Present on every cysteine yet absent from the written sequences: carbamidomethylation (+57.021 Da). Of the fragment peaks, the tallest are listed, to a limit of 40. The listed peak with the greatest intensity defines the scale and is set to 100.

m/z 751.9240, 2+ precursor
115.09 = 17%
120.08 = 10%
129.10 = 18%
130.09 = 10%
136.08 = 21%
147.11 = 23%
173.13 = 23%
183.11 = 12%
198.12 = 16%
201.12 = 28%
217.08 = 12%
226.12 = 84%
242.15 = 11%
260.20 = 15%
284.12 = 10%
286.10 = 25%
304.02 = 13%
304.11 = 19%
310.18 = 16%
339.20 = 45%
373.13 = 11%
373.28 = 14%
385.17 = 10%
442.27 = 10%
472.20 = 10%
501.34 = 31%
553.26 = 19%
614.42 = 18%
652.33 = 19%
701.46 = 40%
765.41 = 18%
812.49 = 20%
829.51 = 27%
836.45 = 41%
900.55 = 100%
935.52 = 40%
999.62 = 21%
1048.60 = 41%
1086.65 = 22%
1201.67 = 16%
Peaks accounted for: y1+ +K at 147.11; y2+ +I at 260.20; y3+ +L at 373.28; y5+ +GA at 501.34; y6+ +L at 614.42; y7+ +S at 701.46; y8+ +Q at 829.51; y9+ +A at 900.55; y10+ +V at 999.62; y11+ +S at 1086.65; y12+ +D at 1201.67; b2+ +LS at 201.12; y1-H2O+ at 129.10; y1-NH3+ at 130.09; y8-NH3+ at 812.49; y9-NH3++ at 442.27; b2-H2O+ at 183.11; a2+ at 173.13; internal TD at 217.08; internal LGA at 242.15; internal STD-H2O at 286.10; internal STD at 304.11
Ranked matches:
1. LSTDSVAQSLGALIK (0.99)
Modified residues: none
Elemental formula: C65H115N17O23
Calculated monoisotopic mass: 1501.8352 Da
Explained intensity: 54%
Measured neutral mass: 1501.833 Da

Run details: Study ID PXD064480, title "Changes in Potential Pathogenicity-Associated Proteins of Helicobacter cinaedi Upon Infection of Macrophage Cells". Sample organism: Helicobacter cinaedi CCUG 18818 = ATCC BAA-847. The sample: strain: ATCC BAA-847. The proteins underwent trypsin digestion. The mass spectrometer used for acquisition was Q Exactive HF.